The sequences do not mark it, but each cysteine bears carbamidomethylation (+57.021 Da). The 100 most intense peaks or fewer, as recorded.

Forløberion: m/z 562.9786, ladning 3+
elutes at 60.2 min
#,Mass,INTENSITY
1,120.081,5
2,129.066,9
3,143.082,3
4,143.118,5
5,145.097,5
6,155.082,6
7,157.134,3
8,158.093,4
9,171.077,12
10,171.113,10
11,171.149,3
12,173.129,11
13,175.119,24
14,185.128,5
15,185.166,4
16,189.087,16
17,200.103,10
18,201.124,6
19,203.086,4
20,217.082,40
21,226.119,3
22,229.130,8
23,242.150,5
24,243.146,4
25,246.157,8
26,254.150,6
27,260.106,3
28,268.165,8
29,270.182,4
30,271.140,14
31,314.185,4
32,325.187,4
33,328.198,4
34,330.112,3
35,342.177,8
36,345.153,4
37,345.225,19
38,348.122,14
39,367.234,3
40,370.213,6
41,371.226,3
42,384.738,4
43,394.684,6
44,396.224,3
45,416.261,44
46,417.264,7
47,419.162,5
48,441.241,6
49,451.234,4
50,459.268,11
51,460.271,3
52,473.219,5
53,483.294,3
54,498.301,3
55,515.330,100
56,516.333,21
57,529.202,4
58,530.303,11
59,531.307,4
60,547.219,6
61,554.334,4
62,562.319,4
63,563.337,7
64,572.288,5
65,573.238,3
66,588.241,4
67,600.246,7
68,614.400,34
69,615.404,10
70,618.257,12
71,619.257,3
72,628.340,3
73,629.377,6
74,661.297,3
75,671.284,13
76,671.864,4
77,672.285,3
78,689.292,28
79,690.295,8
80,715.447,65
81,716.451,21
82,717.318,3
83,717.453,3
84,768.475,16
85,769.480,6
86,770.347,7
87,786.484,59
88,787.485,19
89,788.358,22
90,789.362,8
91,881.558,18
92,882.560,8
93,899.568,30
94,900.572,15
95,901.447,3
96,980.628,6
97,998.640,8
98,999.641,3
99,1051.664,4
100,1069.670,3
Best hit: TDMAGAAAVLATVVAVAR
Est. probability: 99%
Theoretical neutral mass: 1685.9134 Da
Explained intensity: 83%
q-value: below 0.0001
Organism: Frankia alni
Measured neutral mass: 1685.914 Da
Order taken from the database: T1-D2, G5-A6
What each peak is: y1 = 175.119 | y2 = 246.157 | y3 = 345.225 | y4 = 416.261 | y5 = 515.330 | y6 = 614.400 | y7 = 715.447 | y8 = 786.484 | y9 = 899.568 | y10 = 998.640 | y11 = 1069.670 | b2 = 217.082 | b3 = 348.122 | b4 = 419.162 | b6 = 547.219 | b7 = 618.257 | b8 = 689.292 | b9 = 788.358 | b10 = 901.447 | y1-NH3 = 158.093 | y2-NH3 = 229.130 | y3-NH3 = 328.198 | y5-NH3 = 498.301 | y8-H2O = 768.475 | y8-H2O++ = 384.738 | y9-H2O = 881.558 | y10-H2O = 980.628 | y11-H2O = 1051.664 | b3-H2O = 330.112 | b6-H2O = 529.202 | b7-H2O = 600.246 | b8-H2O = 671.284 | b9-H2O = 770.347 | a2 = 189.087 | a8 = 661.297 | AG internal = 129.066 | AA internal = 143.082 | AV-CO internal = 143.118 | LA-CO internal = 157.134 | AV internal = 171.113 | TV-CO internal = 173.129 | LA internal = 185.128 | AGA internal = 200.103 | TV internal = 201.124 | MA internal = 203.086 | AAV internal = 242.150 | MAG internal = 260.106 | VVA internal = 270.182 | AGAA internal = 271.140 | ATVV internal = 371.226 | y4 13C = 417.264 | y5 13C = 516.333 | y6 13C = 615.404 | b7 13C = 619.257 | b8-H2O 13C = 672.285 | b8 13C = 690.295 | y7 13C = 716.451 | y7 13C2 = 717.453 | y8-H2O 13C = 769.480 | y8 13C = 787.485 | b9 13C = 789.362 | y9-H2O 13C = 882.560 | y9 13C = 900.572 | y10 13C = 999.641

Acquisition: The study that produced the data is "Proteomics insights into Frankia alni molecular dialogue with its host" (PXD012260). In terms of species, the sample is from Frankia alni ACN14a. Proteins were subjected to digestion with trypsin. Instrument used: Q Exactive.